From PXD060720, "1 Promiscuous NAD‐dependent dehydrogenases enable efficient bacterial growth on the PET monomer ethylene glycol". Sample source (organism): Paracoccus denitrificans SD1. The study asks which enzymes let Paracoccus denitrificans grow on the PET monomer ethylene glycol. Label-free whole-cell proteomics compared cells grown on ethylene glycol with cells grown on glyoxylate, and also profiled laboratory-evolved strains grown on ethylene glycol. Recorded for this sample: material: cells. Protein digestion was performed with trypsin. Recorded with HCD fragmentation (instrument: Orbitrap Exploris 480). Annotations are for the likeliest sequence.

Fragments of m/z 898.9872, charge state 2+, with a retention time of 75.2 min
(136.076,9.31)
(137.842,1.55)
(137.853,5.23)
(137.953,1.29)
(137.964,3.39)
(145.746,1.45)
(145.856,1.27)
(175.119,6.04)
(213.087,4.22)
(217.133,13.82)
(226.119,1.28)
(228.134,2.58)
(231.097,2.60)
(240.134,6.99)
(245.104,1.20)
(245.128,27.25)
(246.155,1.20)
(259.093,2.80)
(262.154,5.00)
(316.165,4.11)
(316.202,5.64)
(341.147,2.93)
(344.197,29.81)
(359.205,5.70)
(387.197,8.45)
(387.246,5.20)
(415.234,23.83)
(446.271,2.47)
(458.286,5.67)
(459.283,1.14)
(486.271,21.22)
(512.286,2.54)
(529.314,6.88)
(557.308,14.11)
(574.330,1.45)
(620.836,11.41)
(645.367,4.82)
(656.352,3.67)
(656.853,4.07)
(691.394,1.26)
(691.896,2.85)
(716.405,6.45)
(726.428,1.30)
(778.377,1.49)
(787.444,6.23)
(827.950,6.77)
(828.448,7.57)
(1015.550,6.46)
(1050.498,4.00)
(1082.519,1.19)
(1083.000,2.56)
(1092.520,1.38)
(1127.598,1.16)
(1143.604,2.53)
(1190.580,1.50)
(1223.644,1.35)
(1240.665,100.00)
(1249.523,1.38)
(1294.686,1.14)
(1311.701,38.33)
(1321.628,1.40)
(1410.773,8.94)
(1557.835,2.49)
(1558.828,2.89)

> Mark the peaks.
[(175.119, "y1"), (246.155, "y2"), (446.271, "y4"), (574.330, "y5"), (645.367, "y6"), (716.405, "y7"), (787.444, "y8"), (1015.550, "y10"), (1143.604, "y11"), (1240.665, "y12"), (620.836, "y12^2+"), (1311.701, "y13"), (656.352, "y13^2+"), (1410.773, "y14"), (1557.835, "y15"), (827.950, "y16^2+"), (240.134, "b3"), (387.197, "b4"), (486.271, "b5"), (557.308, "b6"), (1223.644, "b13"), (1294.686, "y13-NH3"), (359.205, "a4"), (529.314, "a6"), (217.133, "int(PF-CO)"), (226.119, "int(PQ)"), (245.128, "int(PF)"), (316.165, "int(APF)"), (341.147, "int(PQD)"), (344.197, "int(PFV)"), (415.234, "int(APFV)"), (512.286, "int(PFVAP)"), (656.853, "y13^2+ M+1"), (828.448, "y16^2+ M+1"), (1558.828, "y15 M+1")]

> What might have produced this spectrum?
AAPFVAPQDLAAAQSLAR
Estimated confidence: near certain

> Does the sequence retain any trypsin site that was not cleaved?
Missed cleavages: none.

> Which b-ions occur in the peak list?
b3, b4, b5, b6 and b13.

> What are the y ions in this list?
y1, y2, y4, y5, y6, y7, y8, y10, y11, y12, y13, y14, y15 and y16.

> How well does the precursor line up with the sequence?
The theoretical value, m/z 898.9863, yields a relative error of +1.0 ppm.